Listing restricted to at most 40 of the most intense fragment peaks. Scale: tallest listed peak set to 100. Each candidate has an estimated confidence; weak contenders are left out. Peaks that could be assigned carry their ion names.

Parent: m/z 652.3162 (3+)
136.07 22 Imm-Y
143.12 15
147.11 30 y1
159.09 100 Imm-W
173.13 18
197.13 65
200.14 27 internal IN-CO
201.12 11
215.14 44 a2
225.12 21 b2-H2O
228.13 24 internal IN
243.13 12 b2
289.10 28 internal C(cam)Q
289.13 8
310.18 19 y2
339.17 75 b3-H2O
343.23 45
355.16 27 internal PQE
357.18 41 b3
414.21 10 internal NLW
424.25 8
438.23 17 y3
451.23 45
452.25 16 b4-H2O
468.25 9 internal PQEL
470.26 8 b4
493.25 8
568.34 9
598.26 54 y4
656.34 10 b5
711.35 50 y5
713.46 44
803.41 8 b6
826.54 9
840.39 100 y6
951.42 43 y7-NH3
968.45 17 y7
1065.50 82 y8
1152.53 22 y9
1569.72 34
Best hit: EINLWFSPQELC(cam)QYK
Match confidence: almost certain
Modified residues: carbamidomethylation on C12
Formula: C90H131N21O26S
Error: -1.4 ppm
Source protein: Nucleoside diphosphate kinase (Smp_092750, A0A3Q0KJ78)
Protein positions: 120-134
Order not shown by the fragments: E1-I2

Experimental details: Biological source: Schistosoma mansoni. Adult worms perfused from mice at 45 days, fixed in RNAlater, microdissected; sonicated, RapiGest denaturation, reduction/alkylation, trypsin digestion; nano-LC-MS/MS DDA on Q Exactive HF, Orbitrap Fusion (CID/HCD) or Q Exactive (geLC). Recorded for this sample: material: esophageal fragment; time: adult, 45 days after mouse infection. The proteins underwent trypsin digestion.